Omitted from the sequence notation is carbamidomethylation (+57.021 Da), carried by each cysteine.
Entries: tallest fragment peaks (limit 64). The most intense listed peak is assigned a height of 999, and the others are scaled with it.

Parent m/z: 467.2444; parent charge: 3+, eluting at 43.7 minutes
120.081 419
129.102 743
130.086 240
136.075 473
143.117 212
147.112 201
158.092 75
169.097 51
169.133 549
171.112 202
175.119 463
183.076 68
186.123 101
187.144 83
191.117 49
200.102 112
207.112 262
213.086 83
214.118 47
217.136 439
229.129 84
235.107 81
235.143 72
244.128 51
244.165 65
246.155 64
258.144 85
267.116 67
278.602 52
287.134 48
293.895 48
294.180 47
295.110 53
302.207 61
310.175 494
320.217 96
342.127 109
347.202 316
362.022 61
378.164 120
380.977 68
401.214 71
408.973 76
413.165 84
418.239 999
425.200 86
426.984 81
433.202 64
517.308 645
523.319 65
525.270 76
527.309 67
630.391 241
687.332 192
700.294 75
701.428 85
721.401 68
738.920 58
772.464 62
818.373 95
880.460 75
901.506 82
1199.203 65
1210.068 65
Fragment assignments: y1 at 175.12, y2 at 246.16, y3 at 347.20, y4 at 418.24, y5 at 517.31, y6 at 630.39, y7 at 701.43, y8 at 772.46, y9 at 901.51, b2 at 200.10, b3 at 287.13, y1-NH3 at 158.09, y2-NH3 at 229.13, y4-NH3 at 401.21, b2-NH3 at 183.08, internal ATA at 244.13, internal PDE at 342.13, internal PDEA at 413.17
Top candidate: AQSPDEAALVATAR
Confidence: 0.99
Calculated mass: 1398.7103 Da; Precursor error: +0.8 ppm; Bonds covered: 11 of 13; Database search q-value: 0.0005; Protein match: Phospholipid-transporting ATPase DNF1 (DNF1, P32660); Protein positions: 796-809; Species: Saccharomyces cerevisiae

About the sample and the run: In terms of species, the sample is from Saccharomyces cerevisiae. The sample: strain: BY4742 derivative; material: purified oligosaccharyltransferase complex; genotype: OST3 complex only (ost6 deletion, OST3 overexpression, OST4-1D4 tag); extract: tryptic peptides, EndoH deglycosylated. The proteins had been digested by trypsin. Tandem mass spectra were obtained on Q Exactive by means of HCD fragmentation.